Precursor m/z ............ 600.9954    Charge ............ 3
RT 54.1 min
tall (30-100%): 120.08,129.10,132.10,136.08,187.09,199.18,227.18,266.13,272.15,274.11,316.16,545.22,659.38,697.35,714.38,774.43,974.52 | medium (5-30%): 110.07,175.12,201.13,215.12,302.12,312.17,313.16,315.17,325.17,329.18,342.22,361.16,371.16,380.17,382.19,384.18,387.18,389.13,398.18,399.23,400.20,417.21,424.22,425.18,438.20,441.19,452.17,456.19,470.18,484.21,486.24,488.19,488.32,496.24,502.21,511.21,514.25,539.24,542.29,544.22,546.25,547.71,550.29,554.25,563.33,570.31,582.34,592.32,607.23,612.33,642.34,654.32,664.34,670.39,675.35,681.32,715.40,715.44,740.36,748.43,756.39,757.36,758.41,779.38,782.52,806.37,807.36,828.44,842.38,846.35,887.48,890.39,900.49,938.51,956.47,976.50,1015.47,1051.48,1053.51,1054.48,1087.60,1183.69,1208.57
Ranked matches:
  LLVDSGEISIDGNKVNK, 0.90
Mods: none
Error: +0.8 ppm
Backbone bonds with an ion: 6 of 16
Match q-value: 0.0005
Source protein: ABC-type transporter, ATPase component (Cgl2249, Q8NNF5)
Position in protein: 56-72
Taxon: Corynebacterium glutamicum
Precursor neutral mass: 1799.964 Da
Residues the ladder does not order: V3-E7, I10-D11, G12-N13, K14-K17
Labelled peaks: 129.10 -> y1-H2O; 199.18 -> a2; 227.18 -> b2; 488.32 -> y4; 659.38 -> y6; 714.38 -> b7; 756.39 -> y7-H2O; 779.38 -> y15-NH3²⁺; 887.48 -> y8; 974.52 -> y9; 1087.60 -> y10

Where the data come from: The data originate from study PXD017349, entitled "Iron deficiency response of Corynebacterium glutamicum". Sample: Corynebacterium glutamicum ATCC 13032. Sample conditions: strain: ATCC 13032; genotype: wild type; material: cells; medium: glucose minimal medium; time: late exponential phase; treatment: regular iron; dose: 36 µM iron. The peptides come from proteins digested with trypsin. The data come from TripleTOF 6600.